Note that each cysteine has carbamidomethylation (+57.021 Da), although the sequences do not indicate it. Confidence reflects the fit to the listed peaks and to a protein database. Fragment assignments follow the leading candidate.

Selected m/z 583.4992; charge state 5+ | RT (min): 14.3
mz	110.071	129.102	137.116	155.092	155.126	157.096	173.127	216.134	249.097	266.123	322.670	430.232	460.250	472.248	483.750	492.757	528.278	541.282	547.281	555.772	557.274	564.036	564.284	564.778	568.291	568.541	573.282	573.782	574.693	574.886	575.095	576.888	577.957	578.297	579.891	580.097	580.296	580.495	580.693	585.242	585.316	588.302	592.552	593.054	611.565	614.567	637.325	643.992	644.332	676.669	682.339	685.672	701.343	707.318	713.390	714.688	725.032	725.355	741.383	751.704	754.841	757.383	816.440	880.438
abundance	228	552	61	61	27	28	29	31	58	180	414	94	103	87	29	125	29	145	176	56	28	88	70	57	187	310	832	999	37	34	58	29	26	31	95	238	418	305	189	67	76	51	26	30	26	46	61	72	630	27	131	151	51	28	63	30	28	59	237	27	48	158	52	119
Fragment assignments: 173.13 a2, 322.67 y6²⁺, 430.23 y8²⁺, 460.25 y4, 472.25 b4, 483.75 b9-H2O²⁺, 492.76 b9²⁺, 528.28 b10²⁺, 547.28 y5, 579.89 parent-H2O⁵⁺, 580.10 parent-NH3⁵⁺, 580.30 parent-NH3⁵⁺ 13C, 580.50 parent-NH3⁵⁺ 13C2, 580.69 parent-NH3⁵⁺ 13C3, 637.33 y12²⁺, 643.99 y18³⁺, 644.33 y6, 682.34 y19³⁺, 685.67 b19³⁺, 713.39 a7, 714.69 b20³⁺, 725.03 y20³⁺, 741.38 b7, 757.38 b21³⁺
Potential peptides:
- SIRDTPAKN[Deamidated]AQKSNQNGKDSKPSSTPR [fair]
Observed mass: 2912.460 Da

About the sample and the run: The biological material was derived from Homo sapiens. The study asks which proteins lenalidomide targets for ubiquitination and degradation in myeloid cells relevant to del(5q) myelodysplastic syndrome. Triplex SILAC-labelled cells treated with DMSO or lenalidomide at several doses were mixed and analysed both after diGly (K-ε-GG) ubiquitin remnant enrichment and at the whole proteome level, each with two label-swapped replicates and basic reversed-phase fractionation. Sample conditions: extract: whole proteome; method: triplex SILAC (light/medium/heavy), basic reversed-phase fractionation, Q Exactive; silac mix: light lenalidomide 1 uM, medium lenalidomide 10 uM, heavy DMSO; fraction: 22. Proteins were digested with trypsin. The method of fragmentation was HCD.